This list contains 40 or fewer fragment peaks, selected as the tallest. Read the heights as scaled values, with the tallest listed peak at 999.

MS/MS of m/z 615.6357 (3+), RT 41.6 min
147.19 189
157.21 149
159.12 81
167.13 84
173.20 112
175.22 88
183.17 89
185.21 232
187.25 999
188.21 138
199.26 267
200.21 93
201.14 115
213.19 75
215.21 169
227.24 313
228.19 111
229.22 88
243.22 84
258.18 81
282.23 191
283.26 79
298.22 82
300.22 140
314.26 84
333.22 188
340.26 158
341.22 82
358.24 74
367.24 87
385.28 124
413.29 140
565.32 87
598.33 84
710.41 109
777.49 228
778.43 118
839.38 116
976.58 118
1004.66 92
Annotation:
a2	187.25
y1	147.19
y3	333.22
b2	215.21
y8	976.58
y7	839.38
y6	710.41
y3++	167.13
y2-H2O	258.18
Candidates, best first:
  TIPSLDELHEYVDGEK (fairly confident, 90%)
Matched intensity: 35%; Backbone bonds with an ion: 6 of 15; Protein: Nuclear pore complex protein Nup98-Nup96 (408335, A0A7M7MQ30); Protein positions: 821-836; Precursor neutral mass: 1843.885 Da; Peptide ends: one end was not made by the enzyme; Order not fixed by the main ion series: T1-I2, P3-L8, Y11-D13, G14-E15

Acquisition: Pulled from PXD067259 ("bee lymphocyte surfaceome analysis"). The sample was obtained from Apis mellifera. The sample: material: hemocytes; extract: cell-surface tryptic shaving peptides. The protein sample was treated with trypsin for digestion. Peptides were fragmented with HCD and the spectra were recorded on Orbitrap Exploris 240. The fragment scans are low resolution (about ±0.5 m/z).